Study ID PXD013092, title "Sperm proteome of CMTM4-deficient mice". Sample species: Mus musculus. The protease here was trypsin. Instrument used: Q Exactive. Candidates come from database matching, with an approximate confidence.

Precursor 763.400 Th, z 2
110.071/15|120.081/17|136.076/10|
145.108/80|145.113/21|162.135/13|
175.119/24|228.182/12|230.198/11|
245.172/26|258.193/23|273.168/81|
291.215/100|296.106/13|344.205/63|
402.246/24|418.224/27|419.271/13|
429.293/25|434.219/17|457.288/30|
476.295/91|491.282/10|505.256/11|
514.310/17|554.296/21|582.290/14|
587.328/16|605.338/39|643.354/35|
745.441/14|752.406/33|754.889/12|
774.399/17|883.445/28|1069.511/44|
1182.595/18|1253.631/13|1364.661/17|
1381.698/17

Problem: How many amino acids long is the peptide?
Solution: 11 residues.

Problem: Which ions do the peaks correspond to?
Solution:
- F immonium, 120.081
- intact tag, 145.108
- a1, 245.172
- b1, 273.168
- y1, 291.215
- b2, 344.205
- y2-NH3, 402.246
- y2, 419.271
- a3, 429.293
- b3, 457.288
- y3, 476.295
- b4, 514.310
- y4-H2O, 587.328
- y4, 605.338
- b5, 643.354
- y5, 752.406
- precursor-NH3++, 754.889
- b6, 774.399
- y6, 883.445
- y8, 1069.511
- y9, 1182.595
- y10, 1253.631

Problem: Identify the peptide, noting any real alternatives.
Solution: [+144.1021]-QAIGEMFEGQK[+144.1021]
Confidence: 99%